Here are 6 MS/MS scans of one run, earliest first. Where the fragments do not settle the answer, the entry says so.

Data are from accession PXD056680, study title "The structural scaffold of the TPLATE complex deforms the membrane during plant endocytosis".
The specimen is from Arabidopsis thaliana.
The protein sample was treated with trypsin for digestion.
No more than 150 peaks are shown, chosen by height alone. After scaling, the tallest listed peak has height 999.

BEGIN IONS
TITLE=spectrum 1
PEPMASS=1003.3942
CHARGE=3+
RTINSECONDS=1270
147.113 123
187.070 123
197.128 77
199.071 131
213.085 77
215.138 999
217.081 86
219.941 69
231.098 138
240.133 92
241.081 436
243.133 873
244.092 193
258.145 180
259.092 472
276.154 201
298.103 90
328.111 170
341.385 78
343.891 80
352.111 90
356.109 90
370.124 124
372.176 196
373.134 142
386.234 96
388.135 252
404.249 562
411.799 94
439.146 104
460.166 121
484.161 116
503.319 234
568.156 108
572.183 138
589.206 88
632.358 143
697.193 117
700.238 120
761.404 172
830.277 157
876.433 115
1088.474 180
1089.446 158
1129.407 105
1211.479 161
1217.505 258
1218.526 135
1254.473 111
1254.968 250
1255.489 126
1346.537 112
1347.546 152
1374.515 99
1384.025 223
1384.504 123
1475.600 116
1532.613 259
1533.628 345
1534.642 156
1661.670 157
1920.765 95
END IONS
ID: IEEESENEEEEEGEEED[-18.0106]DDEEVKEK - toss-up, 45% or IEEESENEEEEEGEEEDD[-18.0106]DEEVKEK - toss-up, 45%
Neutral mass: 3007.161 Da
Ions assigned for the first candidate: y1 at 147.113 | y2 at 276.154 | y3 at 404.249 | y4 at 503.319 | y5 at 632.358 | y6 at 761.404 | y7 at 876.433 | y9 at 1088.474 | y10 at 1217.505 | y11 at 1346.537 | y12 at 1475.600 | y13 at 1532.613 | y14 at 1661.670 | y21++ at 1254.473 | b2 at 243.133 | b3 at 372.176 | y2-H2O at 258.145 | y3-H2O at 386.234 | y23-H2O++ at 1374.515 | a2 at 215.138 | EG internal at 187.070 | ES-H2O internal at 199.071 | ES internal at 217.081 | EE-CO internal at 231.098 | EE-H2O internal at 241.081 | EN internal at 244.092 | EE internal at 259.092 | EED[-18.0106] internal at 356.109 | EEE-H2O internal at 370.124 | ENE internal at 373.134 | EEE internal at 388.135 | ESEN internal at 460.166 | y21++ M+1 at 1254.968 | y11 M+1 at 1347.546 | y13 M+1 at 1533.628 | y13 M+2 at 1534.642

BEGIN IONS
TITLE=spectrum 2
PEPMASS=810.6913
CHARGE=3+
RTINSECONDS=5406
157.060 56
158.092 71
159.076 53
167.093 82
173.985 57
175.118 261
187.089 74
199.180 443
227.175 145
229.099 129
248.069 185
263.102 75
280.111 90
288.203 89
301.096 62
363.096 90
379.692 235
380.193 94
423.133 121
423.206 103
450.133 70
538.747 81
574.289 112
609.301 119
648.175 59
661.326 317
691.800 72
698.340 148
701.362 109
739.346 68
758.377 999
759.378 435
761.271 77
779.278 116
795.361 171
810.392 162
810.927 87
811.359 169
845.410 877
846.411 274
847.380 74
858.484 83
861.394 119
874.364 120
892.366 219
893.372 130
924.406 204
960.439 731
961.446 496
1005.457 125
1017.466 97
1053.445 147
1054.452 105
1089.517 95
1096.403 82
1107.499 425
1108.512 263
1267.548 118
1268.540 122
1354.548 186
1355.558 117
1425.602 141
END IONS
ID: LISDC[+57.0215]SSEIASC[+57.0215]FDSPSD[+57.0215]NLR - likely, 75%
Neutral mass: 2429.052 Da
Ions assigned: y1 at 175.118 | y2 at 288.203 | y4 at 574.289 | y5 at 661.326 | y6 at 758.377 | y6++ at 379.692 | y7 at 845.410 | y7++ at 423.206 | y8 at 960.439 | y9 at 1107.499 | y10 at 1267.548 | y11 at 1354.548 | y12 at 1425.602 | b2 at 227.175 | b8 at 892.366 | b9 at 1005.457 | y1-NH3 at 158.092 | b8-H2O at 874.364 | a2 at 199.180 | AS internal at 159.076 | C[+57.0215]S internal at 248.069 | FD internal at 263.102 | SDC[+57.0215] internal at 363.096 | C[+57.0215]FD internal at 423.133 | y6++ M+1 at 380.193 | y6 M+1 at 759.378 | y7 M+1 at 846.411 | b8 M+1 at 893.372 | y8 M+1 at 961.446 | y9 M+1 at 1108.512 | y10 M+1 at 1268.540 | y11 M+1 at 1355.558

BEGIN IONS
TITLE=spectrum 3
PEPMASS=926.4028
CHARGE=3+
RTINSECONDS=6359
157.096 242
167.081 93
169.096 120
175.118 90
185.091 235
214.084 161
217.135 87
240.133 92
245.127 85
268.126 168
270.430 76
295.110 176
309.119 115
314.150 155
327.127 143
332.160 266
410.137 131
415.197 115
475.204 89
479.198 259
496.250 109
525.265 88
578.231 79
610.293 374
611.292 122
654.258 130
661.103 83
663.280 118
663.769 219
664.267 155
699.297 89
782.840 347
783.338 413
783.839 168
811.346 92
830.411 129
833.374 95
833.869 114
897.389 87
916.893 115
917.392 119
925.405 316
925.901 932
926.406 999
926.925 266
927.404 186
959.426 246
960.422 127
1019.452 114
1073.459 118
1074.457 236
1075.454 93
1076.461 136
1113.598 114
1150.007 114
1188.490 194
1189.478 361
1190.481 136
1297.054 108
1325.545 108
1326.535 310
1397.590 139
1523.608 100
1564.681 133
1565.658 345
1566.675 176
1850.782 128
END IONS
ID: SPFM[+15.9949]FDSVPSTPAAHDDFSN[+0.9840]NSFSR - very likely, 95%
Calculated mass: 2776.1711 Da
Cleavages seen: 16 of 24
Neutral mass: 2776.187 Da
Order taken from the database: D6-V8, P9-S10, P12-A13, F18-N20, S22-S24
Ions assigned: y1 at 175.118 | y4 at 496.250 | y5 at 610.293 | y8 at 959.426 | y9 at 1074.457 | y10 at 1189.478 | y11 at 1326.535 | y11++ at 663.769 | y12 at 1397.590 | y12++ at 699.297 | y14 at 1565.658 | y14++ at 783.338 | y15++ at 833.869 | y17 at 1850.782 | y20++ at 1076.461 | y21++ at 1150.007 | y23++ at 1297.054 | y24+++ at 897.389 | b2 at 185.091 | b3 at 332.160 | b4 at 479.198 | y2-NH3 at 245.127 | y17-H2O++ at 916.893 | b2-H2O at 167.081 | b3-H2O at 314.150 | b4-CH4SO at 415.197 | a2 at 157.096 | PA internal at 169.096 | PAA internal at 240.133 | FM[+15.9949] internal at 295.110 | M[+15.9949]FD internal at 410.137 | PSTPAA internal at 525.265 | PFM[+15.9949]FD internal at 654.258 | y5 M+1 at 611.292 | y11++ M+1 at 664.267 | y14++ M+1 at 783.839 | y17-H2O++ M+1 at 917.392 | y8 M+1 at 960.422 | y9 M+1 at 1075.454 | y10 M+1 at 1190.481

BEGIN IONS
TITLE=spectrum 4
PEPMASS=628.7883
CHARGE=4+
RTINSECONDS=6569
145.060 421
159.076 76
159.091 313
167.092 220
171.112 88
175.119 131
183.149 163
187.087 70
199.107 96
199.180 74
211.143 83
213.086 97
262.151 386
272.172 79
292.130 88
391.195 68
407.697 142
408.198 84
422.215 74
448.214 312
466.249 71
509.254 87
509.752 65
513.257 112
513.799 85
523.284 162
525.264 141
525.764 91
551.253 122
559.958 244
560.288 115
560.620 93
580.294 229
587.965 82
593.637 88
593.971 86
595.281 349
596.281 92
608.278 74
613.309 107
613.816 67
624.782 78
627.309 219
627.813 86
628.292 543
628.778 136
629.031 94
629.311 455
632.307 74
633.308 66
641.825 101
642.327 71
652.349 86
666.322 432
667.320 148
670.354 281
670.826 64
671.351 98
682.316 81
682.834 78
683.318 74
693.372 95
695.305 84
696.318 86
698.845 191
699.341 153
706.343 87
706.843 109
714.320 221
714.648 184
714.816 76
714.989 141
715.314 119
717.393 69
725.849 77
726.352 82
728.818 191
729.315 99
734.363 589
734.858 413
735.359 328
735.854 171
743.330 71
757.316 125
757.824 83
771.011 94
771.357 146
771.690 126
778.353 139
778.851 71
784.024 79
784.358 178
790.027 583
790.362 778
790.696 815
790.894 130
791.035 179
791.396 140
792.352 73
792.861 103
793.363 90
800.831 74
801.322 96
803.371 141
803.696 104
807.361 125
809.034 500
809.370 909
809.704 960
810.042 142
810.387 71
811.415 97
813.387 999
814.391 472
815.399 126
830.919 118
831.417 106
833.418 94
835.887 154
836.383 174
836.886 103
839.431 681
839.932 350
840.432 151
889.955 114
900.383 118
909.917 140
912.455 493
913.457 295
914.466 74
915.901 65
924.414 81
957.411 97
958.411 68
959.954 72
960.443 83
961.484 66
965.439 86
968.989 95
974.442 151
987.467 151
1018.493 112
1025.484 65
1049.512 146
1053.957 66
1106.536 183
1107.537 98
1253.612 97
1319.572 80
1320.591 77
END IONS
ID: SGGGIH[+57.0215]EFSDSQFGHVFAFGESR - toss-up, 45% or SGGGIHE[+57.0215]FSDSQFGHVFAFGESR - long shot, 20% or [+57.0215]-SGGGIHEFSDSQFGHVFAFGESR - long shot, 10%
Neutral mass: 2511.124 Da
Ions assigned for the first candidate: y1 at 175.119 | y2 at 262.151 | y3 at 391.195 | y4 at 448.214 | y5 at 595.281 | y6 at 666.322 | y7 at 813.387 | y8 at 912.455 | y9 at 1049.512 | y9++ at 525.264 | y10 at 1106.536 | y11 at 1253.612 | y15++ at 835.887 | y18+++ at 714.320 | y21+++ at 790.027 | y22+++ at 809.034 | b2 at 145.060 | b7 at 695.305 | y13-H2O++ at 725.849 | GGIH[+57.0215] internal at 422.215 | y9++ M+1 at 525.764 | y5 M+1 at 596.281 | y6 M+1 at 667.320 | y18+++ M+1 at 714.648 | y18+++ M+2 at 714.989 | y13-H2O++ M+1 at 726.352 | y21+++ M+1 at 790.362 | y21+++ M+2 at 790.696 | y21+++ M+3 at 791.035 | y22+++ M+1 at 809.370 | y22+++ M+2 at 809.704 | y22+++ M+3 at 810.042 | y7 M+1 at 814.391 | y7 M+2 at 815.399 | y15++ M+1 at 836.383 | y15++ M+2 at 836.886 | y8 M+1 at 913.457 | y8 M+2 at 914.466 | y10 M+1 at 1107.537

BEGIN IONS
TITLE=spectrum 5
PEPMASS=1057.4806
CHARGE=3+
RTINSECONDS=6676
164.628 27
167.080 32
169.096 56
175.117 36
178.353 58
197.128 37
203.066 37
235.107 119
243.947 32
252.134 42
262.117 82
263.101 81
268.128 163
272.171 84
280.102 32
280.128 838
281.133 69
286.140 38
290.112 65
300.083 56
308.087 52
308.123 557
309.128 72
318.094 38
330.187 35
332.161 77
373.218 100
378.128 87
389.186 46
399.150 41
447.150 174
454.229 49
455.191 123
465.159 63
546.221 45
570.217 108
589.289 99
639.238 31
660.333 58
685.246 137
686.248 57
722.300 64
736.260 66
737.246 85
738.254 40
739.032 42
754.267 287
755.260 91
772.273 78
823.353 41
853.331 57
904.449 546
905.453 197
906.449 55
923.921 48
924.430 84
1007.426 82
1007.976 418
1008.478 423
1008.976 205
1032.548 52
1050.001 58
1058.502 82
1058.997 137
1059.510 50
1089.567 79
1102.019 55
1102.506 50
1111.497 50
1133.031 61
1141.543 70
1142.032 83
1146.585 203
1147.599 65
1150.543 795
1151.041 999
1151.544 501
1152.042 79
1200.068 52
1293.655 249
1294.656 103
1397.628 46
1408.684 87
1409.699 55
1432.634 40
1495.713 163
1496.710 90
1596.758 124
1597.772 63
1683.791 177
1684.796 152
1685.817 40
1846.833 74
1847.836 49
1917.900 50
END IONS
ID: [+57.0215]-SYFDDSVPSTPAYSTSDFGGKPFASETPR - likely, 75%
Neutral mass: 3169.420 Da
Ions assigned: y1 at 175.117 | y2 at 272.171 | y3 at 373.218 | y5 at 589.289 | y6 at 660.333 | y8 at 904.449 | y9 at 1032.548 | y10 at 1089.567 | y11 at 1146.585 | y12 at 1293.655 | y13 at 1408.684 | y14 at 1495.713 | y15 at 1596.758 | y16 at 1683.791 | y17++ at 923.921 | y18 at 1917.900 | y19++ at 1007.976 | y21++ at 1102.019 | y22++ at 1150.543 | y23++ at 1200.068 | b2 at 308.123 | b3 at 455.191 | b4 at 570.217 | b5 at 685.246 | b6 at 772.273 | y5-H2O++ at 286.140 | y22-H2O++ at 1141.543 | b2-H2O at 290.112 | b6-H2O at 754.267 | b7-H2O at 853.331 | a2 at 280.128 | PA internal at 169.096 | VP internal at 197.128 | DS internal at 203.066 | AY internal at 235.107 | FGG internal at 262.117 | FD internal at 263.101 | DDS-H2O internal at 300.083 | DDS internal at 318.094 | PAY internal at 332.161 | FDD internal at 378.128 | PSTPA internal at 454.229 | FDDS internal at 465.159 | a2 M+1 at 281.133 | b2 M+1 at 309.128 | b5 M+1 at 686.248 | y8 M+1 at 905.453 | y8 M+2 at 906.449 | y17++ M+1 at 924.430 | y19++ M+1 at 1008.478 | y19++ M+2 at 1008.976 | y22++ M+1 at 1151.041 | y22++ M+2 at 1151.544 | y22++ M+3 at 1152.042 | y12 M+1 at 1294.656 | y13 M+1 at 1409.699 | y14 M+1 at 1496.710 | y15 M+1 at 1597.772 | y16 M+1 at 1684.796

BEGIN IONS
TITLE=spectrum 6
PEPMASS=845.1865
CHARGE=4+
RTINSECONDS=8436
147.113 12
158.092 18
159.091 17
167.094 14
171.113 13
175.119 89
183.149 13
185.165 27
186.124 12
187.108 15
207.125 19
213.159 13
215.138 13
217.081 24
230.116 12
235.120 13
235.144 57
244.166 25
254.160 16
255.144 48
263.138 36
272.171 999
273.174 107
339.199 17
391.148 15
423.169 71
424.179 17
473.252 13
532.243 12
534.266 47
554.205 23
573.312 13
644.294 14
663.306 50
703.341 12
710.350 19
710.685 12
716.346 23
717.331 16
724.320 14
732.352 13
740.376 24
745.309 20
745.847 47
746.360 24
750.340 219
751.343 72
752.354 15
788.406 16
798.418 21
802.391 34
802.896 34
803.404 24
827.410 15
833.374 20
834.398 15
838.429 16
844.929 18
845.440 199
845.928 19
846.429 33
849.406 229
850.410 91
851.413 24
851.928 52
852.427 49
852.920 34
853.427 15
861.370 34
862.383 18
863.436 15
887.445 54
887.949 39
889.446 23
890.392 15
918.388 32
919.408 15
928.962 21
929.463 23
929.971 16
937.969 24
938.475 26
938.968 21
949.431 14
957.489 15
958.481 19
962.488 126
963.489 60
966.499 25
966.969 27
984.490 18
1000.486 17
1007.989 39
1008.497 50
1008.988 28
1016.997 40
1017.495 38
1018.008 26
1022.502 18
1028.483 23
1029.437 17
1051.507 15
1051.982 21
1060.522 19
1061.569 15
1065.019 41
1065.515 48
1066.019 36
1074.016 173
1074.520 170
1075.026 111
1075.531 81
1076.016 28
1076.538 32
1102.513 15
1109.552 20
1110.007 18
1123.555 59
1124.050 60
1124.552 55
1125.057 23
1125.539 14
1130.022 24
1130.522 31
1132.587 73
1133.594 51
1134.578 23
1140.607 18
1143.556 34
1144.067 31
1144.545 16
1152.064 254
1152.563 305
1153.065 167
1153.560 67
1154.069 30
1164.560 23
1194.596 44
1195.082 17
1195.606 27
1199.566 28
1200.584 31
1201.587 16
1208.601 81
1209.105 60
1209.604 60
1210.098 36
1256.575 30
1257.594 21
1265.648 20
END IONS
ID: VYC[+57.0215]MVAH[+57.0215]PLQPHLVATGTNVGIIVSEFDPR - long shot, 35% or VYC[+57.0215]MVAHPLQPH[+57.0215]LVATGTNVGIIVSEFDPR - long shot, 35%
Neutral mass: 3376.717 Da
Ions assigned for the first candidate: y1 at 175.119 | y2 at 272.171 | y4 at 534.266 | y5 at 663.306 | y6 at 750.340 | y7 at 849.406 | y8 at 962.488 | y10 at 1132.587 | y16++ at 838.429 | y20++ at 1061.569 | b2 at 263.138 | b3 at 423.169 | b4 at 554.205 | b6 at 724.320 | b7 at 918.388 | b10 at 1256.575 | b12++ at 745.847 | b13++ at 802.391 | b14++ at 851.928 | b15++ at 887.445 | b16++ at 937.969 | b17++ at 966.499 | b18++ at 1016.997 | b19++ at 1074.016 | b19+++ at 716.346 | b20++ at 1123.555 | b21++ at 1152.064 | b22++ at 1208.601 | y1-NH3 at 158.092 | y2-H2O at 254.160 | y2-NH3 at 255.144 | b16-H2O++ at 928.962 | b17-H2O++ at 957.489 | b18-H2O++ at 1007.989 | b19-H2O++ at 1065.019 | b21-NH3++ at 1143.556 | a2 at 235.144 | a7 at 890.392 | VA internal at 171.113 | LV-CO internal at 185.165 | VS internal at 187.108 | LV internal at 213.159 | SE internal at 217.081 | PLQ internal at 339.199 | C[+57.0215]MV internal at 391.148 | PLQPH internal at 573.312 | y2 M+1 at 273.174 | y6 M+1 at 751.343 | b13++ M+1 at 802.896 | b13++ M+2 at 803.404 | y7 M+1 at 850.410 | y7 M+2 at 851.413 | b14++ M+1 at 852.427 | b15++ M+1 at 887.949 | b16-H2O++ M+1 at 929.463 | b16-H2O++ M+2 at 929.971 | b16++ M+1 at 938.475 | y8 M+1 at 963.489 | b18-H2O++ M+1 at 1008.497 | b18++ M+1 at 1017.495 | b19-H2O++ M+1 at 1065.515 | b19-H2O++ M+2 at 1066.019 | b19++ M+1 at 1074.520 | b19++ M+2 at 1075.026 | b19++ M+3 at 1075.531 | b20++ M+1 at 1124.050 | b20++ M+2 at 1124.552 | b20++ M+3 at 1125.057 | y10 M+1 at 1133.594 | b21-NH3++ M+1 at 1144.067 | b21++ M+1 at 1152.563 | b21++ M+2 at 1153.065 | b21++ M+3 at 1153.560 | b22++ M+1 at 1209.105 | b22++ M+2 at 1209.604 | b22++ M+3 at 1210.098